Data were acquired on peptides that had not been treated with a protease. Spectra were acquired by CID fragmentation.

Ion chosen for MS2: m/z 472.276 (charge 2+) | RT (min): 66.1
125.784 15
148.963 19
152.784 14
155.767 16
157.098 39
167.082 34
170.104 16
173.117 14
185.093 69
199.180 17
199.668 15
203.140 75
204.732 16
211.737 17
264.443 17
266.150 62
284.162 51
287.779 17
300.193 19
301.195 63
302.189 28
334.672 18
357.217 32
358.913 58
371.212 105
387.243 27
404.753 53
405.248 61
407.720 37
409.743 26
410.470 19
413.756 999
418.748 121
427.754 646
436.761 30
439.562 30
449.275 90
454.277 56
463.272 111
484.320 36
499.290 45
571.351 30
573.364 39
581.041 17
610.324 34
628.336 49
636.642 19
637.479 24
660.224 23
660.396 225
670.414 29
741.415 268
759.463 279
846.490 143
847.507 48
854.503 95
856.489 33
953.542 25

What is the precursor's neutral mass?
942.537 Da, which is the difference m/z − 1.00728 multiplied by 2.

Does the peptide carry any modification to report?
No reportable modification.

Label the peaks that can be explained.
y2 at 203.140; y5 at 573.364; y6 at 660.396; y7 at 759.463; y8 at 846.490; b2 at 185.093; b3 at 284.162; b5 at 499.290; b6 at 628.336; b7 at 741.415; b7++ at 371.212; b8 at 854.503; b8++ at 427.754; b2-H2O at 167.082; b3-H2O at 266.150; b6-H2O at 610.324; b8-H2O++ at 418.748; a2 at 157.098; precursor-H2O++ at 463.272

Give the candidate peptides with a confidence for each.
PSVSKEILA
Conf.: 99%